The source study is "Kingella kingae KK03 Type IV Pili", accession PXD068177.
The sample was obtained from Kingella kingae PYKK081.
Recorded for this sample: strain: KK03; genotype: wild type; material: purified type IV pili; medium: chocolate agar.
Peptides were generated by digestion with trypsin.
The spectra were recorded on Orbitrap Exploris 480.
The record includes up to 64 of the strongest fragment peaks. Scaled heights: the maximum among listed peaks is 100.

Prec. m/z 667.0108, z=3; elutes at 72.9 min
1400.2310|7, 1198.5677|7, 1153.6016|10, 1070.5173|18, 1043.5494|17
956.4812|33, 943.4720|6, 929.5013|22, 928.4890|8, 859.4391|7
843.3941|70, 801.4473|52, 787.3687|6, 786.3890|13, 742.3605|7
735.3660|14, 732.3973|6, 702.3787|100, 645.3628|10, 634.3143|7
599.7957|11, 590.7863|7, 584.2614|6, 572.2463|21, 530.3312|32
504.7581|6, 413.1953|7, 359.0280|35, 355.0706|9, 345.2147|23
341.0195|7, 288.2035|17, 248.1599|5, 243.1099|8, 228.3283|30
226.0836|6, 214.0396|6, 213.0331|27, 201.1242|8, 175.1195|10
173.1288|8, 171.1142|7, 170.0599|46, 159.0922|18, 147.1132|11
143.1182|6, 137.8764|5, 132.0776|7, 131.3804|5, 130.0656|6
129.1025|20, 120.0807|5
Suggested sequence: GRGEGDITGLNQVGDIELR, very strong, 99%
PTMs: none; Elemental formula: C82H139N27O31; Calculated mass: 1998.0130 Da; Precursor error: -1.2 ppm; Intensity explained: 55%; Bond coverage: 10 of 18; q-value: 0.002; From protein: Factor H binding protein-like C-terminal domain-containing protein (NCTC10529_01327, A0AAX2J5H2); Species: Kingella kingae; Measured neutral mass: 1998.011 Da; Specificity: one end was not made by the enzyme
Interpreted peaks:
- internal-GL-CO, 143.1182
- internal-GL, 171.1142
- y1, 175.1195
- internal-NQ, 243.1099
- y2, 288.2035
- b9-H2O^2, 413.1953
- y4, 530.3312
- b6, 572.2463
- b12-H2O^2, 590.7863
- b12^2, 599.7957
- y5, 645.3628
- y6, 702.3787
- y7, 801.4473
- b9, 843.3941
- a10, 928.4890
- y8, 929.5013
- b10, 956.4812
- y9, 1043.5494
- b11, 1070.5173
- b12, 1198.5677